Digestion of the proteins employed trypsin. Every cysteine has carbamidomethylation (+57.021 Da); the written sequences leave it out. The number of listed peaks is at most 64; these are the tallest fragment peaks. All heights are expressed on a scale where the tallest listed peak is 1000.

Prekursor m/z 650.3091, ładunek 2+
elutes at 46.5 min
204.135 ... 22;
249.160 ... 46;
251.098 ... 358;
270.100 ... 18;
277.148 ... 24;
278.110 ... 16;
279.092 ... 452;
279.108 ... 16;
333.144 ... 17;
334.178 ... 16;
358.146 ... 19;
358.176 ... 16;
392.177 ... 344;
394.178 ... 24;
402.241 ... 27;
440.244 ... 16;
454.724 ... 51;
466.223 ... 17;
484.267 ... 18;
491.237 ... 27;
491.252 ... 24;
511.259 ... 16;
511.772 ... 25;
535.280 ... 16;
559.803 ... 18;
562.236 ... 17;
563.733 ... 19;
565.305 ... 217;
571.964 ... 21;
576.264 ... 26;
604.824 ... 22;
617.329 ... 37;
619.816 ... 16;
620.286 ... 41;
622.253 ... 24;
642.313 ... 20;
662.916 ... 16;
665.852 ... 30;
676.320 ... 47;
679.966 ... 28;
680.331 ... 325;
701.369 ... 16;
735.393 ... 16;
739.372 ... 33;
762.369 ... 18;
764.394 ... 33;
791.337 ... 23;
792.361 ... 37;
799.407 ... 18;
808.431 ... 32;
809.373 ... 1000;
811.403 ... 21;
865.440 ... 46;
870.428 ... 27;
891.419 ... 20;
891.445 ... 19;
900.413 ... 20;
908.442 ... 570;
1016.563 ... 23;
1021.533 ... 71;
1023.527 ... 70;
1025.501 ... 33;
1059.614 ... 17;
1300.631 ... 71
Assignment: DYLVEDYNIR
Posterior probability: 99%
Elemental formula: C58H86N14O20
Error: -8.2 ppm
Explained intensity: 74%
Backbone bonds with an ion: 6 of 9
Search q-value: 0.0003
Precursor neutral mass: 1298.604 Da
Termini: one end was not made by the enzyme
Stretches of unproven order: D1-Y2, N8-R10
Fragment ions: 809.373 [y6] | 908.442 [y7] | 279.092 [b2] | 251.098 [a2] | 392.177 [b3] | 680.331 [y5] | 565.305 [y4] | 1021.533 [y8] | 454.724 [y7^2] | 620.286 [b5] | 402.241 [y3] | 491.252 [b4] | 891.419 [y7-NH3] | 278.110 [int(YN)] | 511.259 [y8^2]